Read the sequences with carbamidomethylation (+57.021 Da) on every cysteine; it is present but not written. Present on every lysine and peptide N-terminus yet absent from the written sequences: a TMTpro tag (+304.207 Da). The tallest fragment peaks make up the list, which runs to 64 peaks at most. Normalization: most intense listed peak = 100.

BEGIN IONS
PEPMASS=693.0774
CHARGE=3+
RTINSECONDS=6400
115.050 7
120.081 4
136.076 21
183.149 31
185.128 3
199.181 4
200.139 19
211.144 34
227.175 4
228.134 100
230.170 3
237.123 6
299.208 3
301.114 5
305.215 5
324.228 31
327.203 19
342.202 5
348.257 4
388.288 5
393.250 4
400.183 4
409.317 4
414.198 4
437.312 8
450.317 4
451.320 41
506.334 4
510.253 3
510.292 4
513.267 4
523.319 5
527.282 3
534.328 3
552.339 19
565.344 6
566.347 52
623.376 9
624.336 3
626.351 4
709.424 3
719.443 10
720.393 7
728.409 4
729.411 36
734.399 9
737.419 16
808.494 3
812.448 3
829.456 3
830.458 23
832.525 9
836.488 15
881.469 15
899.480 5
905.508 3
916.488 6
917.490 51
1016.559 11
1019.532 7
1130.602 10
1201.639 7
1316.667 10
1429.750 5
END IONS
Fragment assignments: 734.399: y5, 1019.532: y8, 523.319: b2, 719.443: b4, 832.525: b5, 348.257: a1, 120.081: imm F, 136.076: imm Y, 305.215: tag ion
Peptide call: AFPVLLLDAVPWYLR
Confidence: probable
Modifications: only the fixed ones | Formula: C97[13C]7H158N20[15N]2O22 | Calculated monoisotopic mass: 2076.2097 Da | Precursor mass error: +0.3 ppm | Explained intensity: 9% | Bonds covered: 5 of 14 | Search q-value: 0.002 | Protein: Phosphatidylinositol glycan anchor biosynthesis, class T (Pigt, A0A8I6GIH3) | Position in protein: 382-396 | Taxon: Rattus norvegicus | Measured neutral mass: 2076.210 Da | Order not shown by the fragments: A1-F2, P3-V4, D8-V10, P11-R15

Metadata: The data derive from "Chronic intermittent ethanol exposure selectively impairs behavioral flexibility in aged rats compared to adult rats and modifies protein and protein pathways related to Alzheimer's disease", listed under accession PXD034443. The material is from Rattus norvegicus. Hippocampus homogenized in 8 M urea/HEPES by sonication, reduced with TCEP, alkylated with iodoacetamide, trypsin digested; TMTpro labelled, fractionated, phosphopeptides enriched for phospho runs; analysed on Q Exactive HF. Recorded for this sample: material: hippocampus; time: aged (70 weeks old at start); tmt mix: ethanol gavage and water gavage rats; fraction: 4. The protease used was trypsin. The measurements were made on Q Exactive HF.